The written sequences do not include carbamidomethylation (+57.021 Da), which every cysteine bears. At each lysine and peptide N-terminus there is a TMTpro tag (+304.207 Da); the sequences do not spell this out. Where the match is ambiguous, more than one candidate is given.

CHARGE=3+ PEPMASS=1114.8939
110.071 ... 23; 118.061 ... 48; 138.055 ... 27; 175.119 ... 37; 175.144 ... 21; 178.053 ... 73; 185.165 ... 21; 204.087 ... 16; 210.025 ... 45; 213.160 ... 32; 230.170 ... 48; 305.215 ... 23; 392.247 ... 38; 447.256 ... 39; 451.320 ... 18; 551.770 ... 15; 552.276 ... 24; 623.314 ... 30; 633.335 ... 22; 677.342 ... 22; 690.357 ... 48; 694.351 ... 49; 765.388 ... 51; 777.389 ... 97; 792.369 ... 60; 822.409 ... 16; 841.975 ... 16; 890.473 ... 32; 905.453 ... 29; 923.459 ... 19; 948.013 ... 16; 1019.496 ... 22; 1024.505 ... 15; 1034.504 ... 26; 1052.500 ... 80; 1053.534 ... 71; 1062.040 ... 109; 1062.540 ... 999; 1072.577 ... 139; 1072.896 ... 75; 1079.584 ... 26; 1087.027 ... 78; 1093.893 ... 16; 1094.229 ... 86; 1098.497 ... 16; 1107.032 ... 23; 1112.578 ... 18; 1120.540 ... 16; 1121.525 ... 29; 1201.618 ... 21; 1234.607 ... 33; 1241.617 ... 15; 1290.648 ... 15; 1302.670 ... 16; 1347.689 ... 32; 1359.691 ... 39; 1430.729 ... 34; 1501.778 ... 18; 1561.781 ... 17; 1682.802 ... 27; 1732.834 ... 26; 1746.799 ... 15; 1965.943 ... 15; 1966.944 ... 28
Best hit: GAEDDLNTVAAGTM[+15.9949]TGM[+15.9949]LYKCTGGLR, highly likely, 90%
Molecular formula: C127[13C]14H234N34[15N]4O48S3 | Theoretical neutral mass: 3341.6551 Da | Error: +1.4 ppm | Share of listed intensity explained: 40% | Source protein: Mitochondrial import inner membrane translocase subunit Tim23 (Timm23, Q9WTQ8) | Location: 150-175 | Residues whose order the peaks leave open: G1-D4, A11-L25
Assignments:
110.071 ... 23 <?>; 118.061 ... 48 <?>; 138.055 ... 27 <?>; 175.119 ... 37 <y1>; 175.144 ... 21 <?>; 178.053 ... 73 <?>; 185.165 ... 21 <?>; 204.087 ... 16 <?>; 210.025 ... 45 <?>; 213.160 ... 32 <?>; 230.170 ... 48 <?>; 305.215 ... 23 <cleaved tag>; 392.247 ... 38 <?>; 447.256 ... 39 <?>; 451.320 ... 18 <?>; 551.770 ... 15 <?>; 552.276 ... 24 <?>; 623.314 ... 30 <?>; 633.335 ... 22 <?>; 677.342 ... 22 <b4>; 690.357 ... 48 <?>; 694.351 ... 49 <?>; 765.388 ... 51 <?>; 777.389 ... 97 <?>; 792.369 ... 60 <b5>; 822.409 ... 16 <?>; 841.975 ... 16 <?>; 890.473 ... 32 <?>; 905.453 ... 29 <b6>; 923.459 ... 19 <?>; 948.013 ... 16 <?>; 1019.496 ... 22 <b7>; 1024.505 ... 15 <?>; 1034.504 ... 26 <?>; 1052.500 ... 80 <?>; 1053.534 ... 71 <y17-H2O++>; 1062.040 ... 109 <?>; 1062.540 ... 999 <y17++>; 1072.577 ... 139 <?>; 1072.896 ... 75 <?>; 1079.584 ... 26 <?>; 1087.027 ... 78 <?>; 1093.893 ... 16 <?>; 1094.229 ... 86 <?>; 1098.497 ... 16 <?>; 1107.032 ... 23 <?>; 1112.578 ... 18 <?>; 1120.540 ... 16 <b8>; 1121.525 ... 29 <?>; 1201.618 ... 21 <?>; 1234.607 ... 33 <?>; 1241.617 ... 15 <?>; 1290.648 ... 15 <b10>; 1302.670 ... 16 <?>; 1347.689 ... 32 <?>; 1359.691 ... 39 <?>; 1430.729 ... 34 <?>; 1501.778 ... 18 <y10-NH3>; 1561.781 ... 17 <?>; 1682.802 ... 27 <?>; 1732.834 ... 26 <?>; 1746.799 ... 15 <?>; 1965.943 ... 15 <?>; 1966.944 ... 28 <?>

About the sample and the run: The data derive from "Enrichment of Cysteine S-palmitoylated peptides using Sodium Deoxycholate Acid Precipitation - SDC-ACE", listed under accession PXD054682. Species listed for the study: Acyrthosiphon pisum and Mus musculus. For digestion, trypsin was used. Fragmented by HCD.